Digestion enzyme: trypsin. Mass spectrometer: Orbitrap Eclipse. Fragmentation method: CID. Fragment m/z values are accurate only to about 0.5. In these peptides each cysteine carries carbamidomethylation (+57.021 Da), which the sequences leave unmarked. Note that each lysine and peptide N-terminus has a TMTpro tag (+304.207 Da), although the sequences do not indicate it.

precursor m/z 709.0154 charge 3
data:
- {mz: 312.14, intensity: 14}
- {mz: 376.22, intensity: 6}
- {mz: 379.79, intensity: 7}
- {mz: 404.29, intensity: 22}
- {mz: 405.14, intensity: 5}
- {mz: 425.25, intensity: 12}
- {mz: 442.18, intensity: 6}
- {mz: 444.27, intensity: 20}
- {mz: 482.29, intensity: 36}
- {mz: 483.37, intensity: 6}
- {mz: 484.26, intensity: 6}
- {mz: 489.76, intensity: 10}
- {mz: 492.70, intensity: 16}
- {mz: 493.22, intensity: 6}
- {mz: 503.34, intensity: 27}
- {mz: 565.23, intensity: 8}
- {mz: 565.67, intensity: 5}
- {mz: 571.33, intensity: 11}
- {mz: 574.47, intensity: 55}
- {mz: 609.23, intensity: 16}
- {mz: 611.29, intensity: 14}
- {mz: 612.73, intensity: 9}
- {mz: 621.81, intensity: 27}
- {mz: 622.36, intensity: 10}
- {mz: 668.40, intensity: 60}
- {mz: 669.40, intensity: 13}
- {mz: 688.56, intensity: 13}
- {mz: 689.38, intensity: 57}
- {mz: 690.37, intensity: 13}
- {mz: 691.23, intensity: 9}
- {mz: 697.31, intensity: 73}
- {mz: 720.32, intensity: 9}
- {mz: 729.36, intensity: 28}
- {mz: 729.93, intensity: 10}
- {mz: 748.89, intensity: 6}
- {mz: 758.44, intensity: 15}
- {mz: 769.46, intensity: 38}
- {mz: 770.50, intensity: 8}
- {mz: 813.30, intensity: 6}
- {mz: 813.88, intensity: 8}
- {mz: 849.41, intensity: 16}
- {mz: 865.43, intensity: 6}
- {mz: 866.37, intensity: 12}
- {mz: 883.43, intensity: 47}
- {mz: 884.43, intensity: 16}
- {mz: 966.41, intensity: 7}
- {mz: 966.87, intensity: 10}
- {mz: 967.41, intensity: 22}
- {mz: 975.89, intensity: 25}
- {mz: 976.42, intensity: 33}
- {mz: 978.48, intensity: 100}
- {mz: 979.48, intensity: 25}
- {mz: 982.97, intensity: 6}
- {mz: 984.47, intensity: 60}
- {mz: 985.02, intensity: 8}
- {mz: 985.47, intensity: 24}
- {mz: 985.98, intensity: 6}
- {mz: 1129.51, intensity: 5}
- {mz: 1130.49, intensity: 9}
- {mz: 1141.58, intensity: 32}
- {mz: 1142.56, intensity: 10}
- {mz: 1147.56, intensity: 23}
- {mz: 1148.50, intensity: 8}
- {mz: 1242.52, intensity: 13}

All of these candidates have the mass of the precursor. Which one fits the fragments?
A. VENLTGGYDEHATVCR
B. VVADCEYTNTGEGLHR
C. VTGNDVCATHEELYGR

VVADCEYTNTGEGLHR, labeled B. Compare the matched b and y ions: 2 for A, 20 for B and 3 for C.

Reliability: 99%
Fragment ions: 312.14 [y2] | 404.29 [b1] | 405.14 [b1 M+1] | 425.25 [y3] | 442.18 [y8^2] | 482.29 [y4] | 483.37 [y4 M+1] | 489.76 [b6^2] | 492.70 [y9^2] | 503.34 [b2] | 565.23 [y10-H2O^2] | 571.33 [b7^2] | 574.47 [y10^2 or b3] | 611.29 [y5] | 621.81 [b8^2] | 668.40 [y6] | 669.40 [y6 M+1] | 689.38 [b4] | 690.37 [b4 M+1] | 720.32 [b10-H2O^2] | 729.36 [b10^2] | 748.89 [b11-H2O^2] | 769.46 [y7] | 770.50 [y7 M+1] | 813.30 [b12-H2O^2] | 849.41 [b5] | 865.43 [y8-H2O] | 866.37 [y8-NH3] | 883.43 [y8] | 884.43 [y8 M+1] | 976.42 [b15^2] | 978.48 [b6] | 979.48 [b6 M+1] | 984.47 [y9] | 1129.51 [y10-H2O] | 1130.49 [y10-NH3] | 1141.58 [b7] | 1142.56 [b7 M+1] | 1147.56 [y10] | 1148.50 [y10 M+1] | 1242.52 [b8]